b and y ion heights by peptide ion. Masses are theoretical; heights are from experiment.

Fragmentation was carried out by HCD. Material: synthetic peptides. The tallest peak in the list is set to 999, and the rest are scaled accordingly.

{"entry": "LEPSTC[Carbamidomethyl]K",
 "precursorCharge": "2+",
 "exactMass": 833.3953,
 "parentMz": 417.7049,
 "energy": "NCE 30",
 "peaks": {"147.113": [110, "y1"],"243.134": [320, "b2"],"296.642": [739, "y5 2+"],"307.143": [120, "y2"],"408.191": [150, "y3"],"495.223": [190, "y4"],"592.276": [999, "y5"],"721.319": [20, "y6"]}}

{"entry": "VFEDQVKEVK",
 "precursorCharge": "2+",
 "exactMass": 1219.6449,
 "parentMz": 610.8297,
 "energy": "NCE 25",
 "peaks": {"147.113": [290, "y1"],"246.181": [559, "y2"],"247.144": [490, "b2"],"375.224": [110, "y3"],"376.187": [100, "b3"],"487.761": [360, "y8 2+"],"491.214": [110, "b4"],"503.319": [150, "y4"],"561.295": [999, "y9 2+"],"619.272": [60, "b5"],"718.341": [60, "b6"],"730.446": [170, "y6"],"845.473": [410, "y7"],"974.515": [989, "y8"],"975.478": [719, "b8"],"1074.547": [390, "b9"],"1121.584": [140, "y9"]}}

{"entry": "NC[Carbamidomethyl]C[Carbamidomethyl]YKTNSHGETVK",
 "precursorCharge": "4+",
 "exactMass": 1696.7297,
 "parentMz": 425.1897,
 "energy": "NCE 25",
 "peaks": {"147.113": [120, "y1"],"275.081": [50, "b2"],"324.830": [20, "y9 3+"],"335.680": [70, "y6 2+"],"347.229": [20, "y3"],"367.528": [150, "y10 3+"],"379.196": [80, "y7 2+"],"389.155": [10, "b9 3+"],"421.882": [999, "y11 3+"],"436.217": [160, "y8 2+"],"451.177": [10, "b11 3+"],"475.226": [779, "y12 3+"],"486.741": [430, "y9 2+"],"528.570": [829, "y13 3+"],"533.293": [150, "y5"],"550.788": [50, "y10 2+"],"632.320": [50, "y11 2+"],"670.352": [30, "y6"],"712.335": [20, "y12 2+"],"726.785": [20, "b12 2+"],"757.384": [20, "y7"]}}

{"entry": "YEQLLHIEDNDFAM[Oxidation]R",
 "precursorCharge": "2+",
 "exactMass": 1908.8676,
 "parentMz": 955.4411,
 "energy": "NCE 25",
 "peaks": {"175.119": [100, "y1"],"293.113": [110, "b2"],"393.191": [30, "y3"],"421.172": [430, "b3"],"534.256": [460, "b4"],"540.260": [280, "y4"],"632.275": [410, "y10 2+"],"647.340": [320, "b5"],"688.817": [180, "y11 2+"],"745.359": [110, "y12 2+"],"769.330": [260, "y6"],"784.399": [509, "b6"],"809.388": [330, "y13 2+"],"884.357": [210, "y7"],"897.483": [460, "b7"],"1013.399": [659, "y8"],"1026.526": [200, "b8"],"1126.483": [609, "y9"],"1141.552": [240, "b9"],"1263.542": [999, "y10"],"1370.622": [250, "b11"],"1376.626": [320, "y11"],"1489.710": [90, "y12"],"1517.691": [50, "b12"]}}

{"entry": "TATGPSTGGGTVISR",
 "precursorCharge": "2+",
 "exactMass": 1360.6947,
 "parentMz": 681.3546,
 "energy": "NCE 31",
 "peaks": {"173.092": [340, "b2"],"175.119": [90, "y1"],"262.151": [170, "y2"],"274.140": [100, "b3"],"331.161": [40, "b4"],"375.235": [130, "y3"],"474.303": [60, "y4"],"516.278": [629, "y11 2+"],"544.788": [230, "y12 2+"],"575.351": [50, "y5"],"595.312": [130, "y13 2+"],"632.373": [120, "y6"],"689.394": [270, "y7"],"746.416": [999, "y8"],"847.463": [529, "y9"],"934.495": [410, "y10"],"1031.548": [639, "y11"],"1088.569": [500, "y12"],"1189.617": [220, "y13"]}}

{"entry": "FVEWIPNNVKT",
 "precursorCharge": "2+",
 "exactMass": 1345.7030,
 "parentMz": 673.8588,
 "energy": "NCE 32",
 "peaks": {"247.144": [440, "b2"],"248.160": [80, "y2"],"336.687": [40, "y6 2+"],"347.229": [10, "y3"],"376.187": [340, "b3"],"461.272": [50, "y4"],"562.266": [130, "b4"],"575.315": [30, "y5"],"672.367": [999, "y6"],"675.350": [40, "b5"],"785.452": [180, "y7"],"971.531": [110, "y8"],"1100.573": [160, "y9"],"1199.642": [10, "y10"]}}

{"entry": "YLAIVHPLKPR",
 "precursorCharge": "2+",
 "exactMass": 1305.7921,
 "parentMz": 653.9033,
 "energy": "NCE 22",
 "peaks": {"175.119": [60, "y1"],"272.172": [270, "y2"],"277.155": [210, "b2"],"348.192": [480, "b3"],"374.235": [140, "y6 2+"],"400.267": [70, "y3"],"423.769": [70, "y7 2+"],"461.276": [290, "b4"],"480.311": [340, "y8 2+"],"515.830": [809, "y9 2+"],"560.344": [300, "b5"],"572.372": [90, "y10 2+"],"610.404": [959, "y5"],"697.403": [589, "b6"],"747.462": [999, "y6"],"846.531": [579, "y7"],"907.540": [50, "b8"],"959.615": [100, "y8"],"1030.652": [280, "y9"],"1035.635": [140, "b9"]}}

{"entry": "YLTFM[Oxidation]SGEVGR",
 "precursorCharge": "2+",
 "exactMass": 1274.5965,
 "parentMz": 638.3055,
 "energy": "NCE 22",
 "peaks": {"175.119": [48, "y1"],"232.140": [226, "y2"],"277.155": [758, "b2"],"331.209": [129, "y3"],"376.174": [64, "y7 2+"],"378.202": [322, "b3"],"449.708": [97, "y8 2+"],"460.251": [48, "y4"],"500.232": [999, "y9 2+"],"517.273": [161, "y5"],"525.271": [48, "b4"],"556.774": [177, "y10 2+"],"604.305": [451, "y6"],"672.306": [113, "b5"],"751.340": [451, "y7"],"759.338": [32, "b6"],"898.409": [403, "y8"],"945.402": [48, "b8"],"999.456": [999, "y9"],"1044.471": [64, "b9"],"1112.541": [32, "y10"]}}

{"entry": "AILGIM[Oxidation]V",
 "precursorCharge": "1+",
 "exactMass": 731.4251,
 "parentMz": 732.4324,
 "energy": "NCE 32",
 "peaks": {"185.128": [210, "b2"],"265.122": [999, "y2"],"298.213": [80, "b3"],"355.234": [849, "b4"],"378.206": [180, "y3"],"435.227": [130, "y4"],"468.318": [140, "b5"],"548.311": [310, "y5"],"615.353": [80, "b6"]}}

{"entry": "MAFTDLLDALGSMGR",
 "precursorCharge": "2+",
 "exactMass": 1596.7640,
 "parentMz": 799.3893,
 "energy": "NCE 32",
 "peaks": {"175.119": [80, "y1"],"203.085": [519, "b2"],"232.140": [90, "y2"],"350.153": [240, "b3"],"363.181": [80, "y3"],"450.213": [130, "y4"],"451.201": [60, "b4"],"507.234": [619, "y5"],"566.228": [110, "b5"],"620.318": [340, "y6"],"679.312": [60, "b6"],"691.356": [809, "y7"],"792.396": [10, "b7"],"806.383": [999, "y8"],"907.423": [10, "b8"],"919.467": [799, "y9"],"1032.551": [420, "y10"],"1147.578": [440, "y11"],"1148.566": [40, "b11"],"1248.625": [450, "y12"],"1395.694": [170, "y13"],"1466.731": [60, "y14"]}}

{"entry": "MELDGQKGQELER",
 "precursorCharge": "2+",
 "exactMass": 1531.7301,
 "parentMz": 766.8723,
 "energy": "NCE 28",
 "peaks": {"175.119": [285, "y1"],"261.090": [571, "b2"],"417.246": [143, "y3"],"489.201": [143, "b4"],"522.775": [571, "y9 2+"],"580.289": [285, "y10 2+"],"636.831": [999, "y11 2+"],"701.352": [285, "y12 2+"],"731.368": [999, "y6"],"859.463": [428, "y7"],"1044.543": [571, "y9"],"1159.570": [428, "y10"],"1272.654": [285, "y11"]}}

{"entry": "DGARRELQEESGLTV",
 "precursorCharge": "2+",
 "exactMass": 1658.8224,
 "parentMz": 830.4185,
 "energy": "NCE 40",
 "peaks": {"118.086": [170, "y1"],"173.056": [130, "b2"],"219.134": [999, "y2"],"244.093": [90, "b3"],"399.714": [210, "b7 2+"],"400.194": [130, "b4"],"463.744": [120, "b8 2+"],"528.265": [290, "b9 2+"],"556.295": [120, "b5"],"592.786": [280, "b10 2+"],"636.302": [150, "b11 2+"],"664.813": [529, "b12 2+"],"685.338": [30, "b6"],"721.355": [130, "b13 2+"],"771.879": [100, "b14 2+"],"772.905": [649, "y14 2+"],"798.422": [70, "b7"],"1260.643": [30, "y11"]}}

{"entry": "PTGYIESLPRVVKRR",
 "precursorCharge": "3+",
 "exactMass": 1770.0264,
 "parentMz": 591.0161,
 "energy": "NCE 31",
 "peaks": {"175.119": [300, "y1"],"199.108": [200, "b2"],"256.129": [60, "b3"],"419.193": [80, "b4"],"455.806": [30, "y7 2+"],"532.277": [20, "b5"],"555.865": [110, "y9 2+"],"620.386": [250, "y10 2+"],"676.928": [340, "y11 2+"],"758.460": [120, "y12 2+"],"786.970": [999, "y13 2+"],"798.965": [70, "b14 2+"],"837.494": [889, "y14 2+"]}}